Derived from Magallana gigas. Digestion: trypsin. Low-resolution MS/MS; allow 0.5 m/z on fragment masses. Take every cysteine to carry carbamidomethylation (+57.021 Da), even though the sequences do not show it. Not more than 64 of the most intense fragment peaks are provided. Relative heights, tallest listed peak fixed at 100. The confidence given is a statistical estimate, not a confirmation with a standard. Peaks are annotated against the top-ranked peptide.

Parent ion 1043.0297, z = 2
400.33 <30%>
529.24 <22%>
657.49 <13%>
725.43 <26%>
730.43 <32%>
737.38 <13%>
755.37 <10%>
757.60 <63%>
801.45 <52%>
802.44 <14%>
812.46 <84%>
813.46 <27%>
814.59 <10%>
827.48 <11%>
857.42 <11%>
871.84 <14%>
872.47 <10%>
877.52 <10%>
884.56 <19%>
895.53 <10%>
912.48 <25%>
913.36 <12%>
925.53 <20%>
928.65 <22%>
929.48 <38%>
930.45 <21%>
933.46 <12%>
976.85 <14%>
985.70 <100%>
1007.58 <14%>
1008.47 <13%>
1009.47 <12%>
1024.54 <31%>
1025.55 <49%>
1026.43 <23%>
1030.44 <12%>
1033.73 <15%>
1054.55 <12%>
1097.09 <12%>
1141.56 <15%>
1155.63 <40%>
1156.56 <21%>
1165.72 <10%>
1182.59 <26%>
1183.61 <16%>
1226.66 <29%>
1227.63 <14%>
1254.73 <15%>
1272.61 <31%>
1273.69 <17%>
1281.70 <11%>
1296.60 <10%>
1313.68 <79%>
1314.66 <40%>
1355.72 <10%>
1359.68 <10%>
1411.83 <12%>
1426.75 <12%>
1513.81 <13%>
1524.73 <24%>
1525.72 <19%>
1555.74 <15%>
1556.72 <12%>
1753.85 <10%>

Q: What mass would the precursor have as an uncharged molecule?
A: It is 2084.045 Da, since (m/z − 1.00728) × 2 gives that value.

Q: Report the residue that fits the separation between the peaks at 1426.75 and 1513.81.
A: The step is 87.06; serine (S) has residue mass 87.03 and matches it.

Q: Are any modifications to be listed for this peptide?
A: No modification to report.

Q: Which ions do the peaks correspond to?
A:
400.33 → y3+ +KPR
730.43 → y6+ +SQD
801.45 → y7+ +A
929.48 → y8+ +Q
1155.63 → y10+ +IL
1226.66 → y11+ +A
1313.68 → y12+ +S
657.49 → y12++
1426.75 → y13+ +I
1513.81 → y14+ +S
757.60 → y14++
928.65 → y17++ +LND
985.70 → y18++ +N
930.45 → b9+
1355.72 → b13+
755.37 → b7-NH3+
912.48 → y8-NH3+ or b9-H2O+
1025.55 → y9-NH3+ or b10-H2O+
802.44 → y7+ isotope
1227.63 → y11+ isotope
1314.66 → y12+ isotope

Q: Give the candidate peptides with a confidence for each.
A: DNLNDSISAILQASQDKPR [secure]